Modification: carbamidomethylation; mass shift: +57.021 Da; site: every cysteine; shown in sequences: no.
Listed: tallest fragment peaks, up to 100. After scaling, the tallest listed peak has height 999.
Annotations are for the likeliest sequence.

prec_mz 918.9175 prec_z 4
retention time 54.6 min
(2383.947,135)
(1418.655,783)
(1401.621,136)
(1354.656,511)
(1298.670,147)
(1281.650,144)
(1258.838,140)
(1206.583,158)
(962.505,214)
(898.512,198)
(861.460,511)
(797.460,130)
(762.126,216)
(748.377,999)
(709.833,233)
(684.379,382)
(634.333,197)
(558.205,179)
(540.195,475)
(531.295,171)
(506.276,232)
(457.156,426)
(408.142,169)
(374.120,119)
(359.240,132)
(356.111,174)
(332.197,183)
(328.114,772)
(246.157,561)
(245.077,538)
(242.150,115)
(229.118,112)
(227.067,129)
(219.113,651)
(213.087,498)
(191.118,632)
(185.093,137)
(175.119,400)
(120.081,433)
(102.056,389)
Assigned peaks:
- y1 +R, 175.119
- y2 +A, 246.157
- y3 +I, 359.240
- y4 +M(ox), 506.276
- y5 +Q, 634.333
- y6 +N, 748.377
- y7 +L, 861.460
- y8 +T, 962.505
- y10 +DE, 1206.583
- y12 +PD, 1418.655
- y12++, 709.833
- b2 +AF, 219.113
- b3 +L, 332.197
- b5 +QA, 531.295
- b11, 1281.650
- y6-CH4SO, 684.379
- y7-CH4SO, 797.460
- y8-CH4SO, 898.512
- y12-CH4SO, 1354.656
- y12-NH3, 1401.621
- a2, 191.118
- internal PD-CO, 185.093
- internal PD, 213.087
- internal ED-H2O, 227.067
- internal EV, 229.118
- internal LQ, 242.150
- internal ED, 245.077
- internal PDD, 328.114
- internal EED-H2O, 356.111
- internal EED, 374.120
- internal PDDE, 457.156
- internal PDDET, 558.205
- E immonium, 102.056
- F immonium, 120.081
Ranking:
* AFLQAILEHEEENEEEDEVPDDETLNQM(ox)IAR, fairly confident
Modifications: oxidation on M28
Chemical formula: C154H238N40O62S
Monoisotopic mass: 3671.6421 Da
Bond coverage: 14 of 30
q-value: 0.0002
Measured neutral mass: 3671.641 Da
Residues whose order the peaks leave open: A1-F2, Q4-A5, I6-E11, E12-V19, P20-D21, D22-E23

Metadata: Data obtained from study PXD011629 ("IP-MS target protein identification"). Experimental condition: material: SDS-PAGE gel band of immunoprecipitate; treatment: immunoprecipitation with monoclonal antibody; extract: antibody pull-down, in-gel digest. enzyme=trypsin. Fragmentation: HCD.